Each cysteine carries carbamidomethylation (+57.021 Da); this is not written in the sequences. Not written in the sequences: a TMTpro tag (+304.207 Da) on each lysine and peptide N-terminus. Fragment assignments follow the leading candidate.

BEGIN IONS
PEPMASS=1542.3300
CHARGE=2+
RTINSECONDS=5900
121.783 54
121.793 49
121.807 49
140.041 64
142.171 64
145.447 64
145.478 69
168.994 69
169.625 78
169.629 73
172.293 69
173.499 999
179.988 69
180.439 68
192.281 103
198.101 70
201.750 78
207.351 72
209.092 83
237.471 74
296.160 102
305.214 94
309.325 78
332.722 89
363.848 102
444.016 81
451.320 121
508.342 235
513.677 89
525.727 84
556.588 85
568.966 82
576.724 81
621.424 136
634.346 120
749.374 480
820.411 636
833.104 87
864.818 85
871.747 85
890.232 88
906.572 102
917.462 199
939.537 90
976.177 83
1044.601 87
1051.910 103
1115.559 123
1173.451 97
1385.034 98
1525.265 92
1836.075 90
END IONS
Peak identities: 296.160 (int(PPT)); 305.214 (tag ion); 451.320 (y1); 508.342 (y2); 621.424 (y3); 634.346 (b4); 749.374 (b5); 820.411 (b6); 906.572 (y5); 917.462 (b7); 1115.559 (b9)
Putative peptide: SGQGDAPPTPPTPVDLDLDWVLGK
Estimated confidence: 0.90
Other contenders: none
Modified residues: only the fixed ones
Calculated mass: 3082.6472 Da
Source protein: Phosphoribosylformylglycinamidine synthase (Pfas, D4AB17)
Position in protein: 611-634
Protein's organism: Rattus norvegicus
Measured neutral mass: 3082.645 Da

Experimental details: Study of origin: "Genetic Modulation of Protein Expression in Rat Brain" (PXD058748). The sample material stems from Rattus norvegicus. Experimental condition: material: whole brain. Digested with trypsin. Spectra were acquired by HCD fragmentation; the instrument was Orbitrap Fusion.